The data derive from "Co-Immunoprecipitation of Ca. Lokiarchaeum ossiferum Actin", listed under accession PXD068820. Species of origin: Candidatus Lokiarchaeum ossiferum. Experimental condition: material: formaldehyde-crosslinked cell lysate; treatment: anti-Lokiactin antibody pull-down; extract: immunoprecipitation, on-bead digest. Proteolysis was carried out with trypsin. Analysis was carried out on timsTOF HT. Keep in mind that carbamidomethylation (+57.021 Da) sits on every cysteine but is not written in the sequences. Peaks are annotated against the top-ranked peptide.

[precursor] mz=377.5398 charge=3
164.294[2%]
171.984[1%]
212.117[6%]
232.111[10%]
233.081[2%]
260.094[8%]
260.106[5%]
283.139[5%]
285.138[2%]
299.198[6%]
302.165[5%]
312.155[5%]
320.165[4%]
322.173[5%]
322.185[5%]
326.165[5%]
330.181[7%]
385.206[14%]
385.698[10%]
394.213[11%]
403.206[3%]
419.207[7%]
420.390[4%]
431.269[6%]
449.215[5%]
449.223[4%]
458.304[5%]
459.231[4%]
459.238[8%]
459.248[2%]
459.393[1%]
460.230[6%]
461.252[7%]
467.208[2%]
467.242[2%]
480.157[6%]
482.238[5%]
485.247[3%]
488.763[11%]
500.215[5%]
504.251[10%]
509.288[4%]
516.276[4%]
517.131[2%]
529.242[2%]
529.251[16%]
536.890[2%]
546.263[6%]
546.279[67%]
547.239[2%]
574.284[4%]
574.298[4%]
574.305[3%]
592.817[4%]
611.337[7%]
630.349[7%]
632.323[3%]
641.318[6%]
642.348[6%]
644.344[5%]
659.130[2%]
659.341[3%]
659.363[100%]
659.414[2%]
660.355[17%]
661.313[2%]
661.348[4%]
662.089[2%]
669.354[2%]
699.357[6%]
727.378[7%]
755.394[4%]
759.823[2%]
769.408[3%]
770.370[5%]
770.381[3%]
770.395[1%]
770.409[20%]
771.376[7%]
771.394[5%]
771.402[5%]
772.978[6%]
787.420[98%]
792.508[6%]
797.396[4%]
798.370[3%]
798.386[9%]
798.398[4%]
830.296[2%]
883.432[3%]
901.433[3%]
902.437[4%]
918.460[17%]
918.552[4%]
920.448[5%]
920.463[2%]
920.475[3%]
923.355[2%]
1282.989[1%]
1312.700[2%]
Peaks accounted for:
m/z 322.185: y2 +FR
m/z 459.248: y3 +H
m/z 546.279: y4 +S
m/z 659.363: y5 +I
m/z 330.181: y5++
m/z 787.420: y6 +Q
m/z 394.213: y6++
m/z 918.460: y7 +M
m/z 516.276: y8++ +L
m/z 529.251: y4-NH3
m/z 769.408: y6-H2O
m/z 770.395: y6-NH3
m/z 385.206: y6-H2O++
m/z 385.698: y6-NH3++
m/z 901.433: y7-NH3
m/z 232.111: int MQ-CO
m/z 260.106: int MQ
m/z 485.247: int ISHF
m/z 902.437: y7-NH3 13C
Assignment: VLMQISHFR
Estimated probability: 99%
Modifications: none; Chemical formula: C51H83N15O12S; Calculated mass: 1129.6066 Da; Cleavages seen: 7 of 8; From protein: Tetratricopeptide repeat protein (NEF87_004034, A0ABY6HYW2); Taxon: Candidatus Lokiarchaeum; Measured neutral mass: 1129.598 Da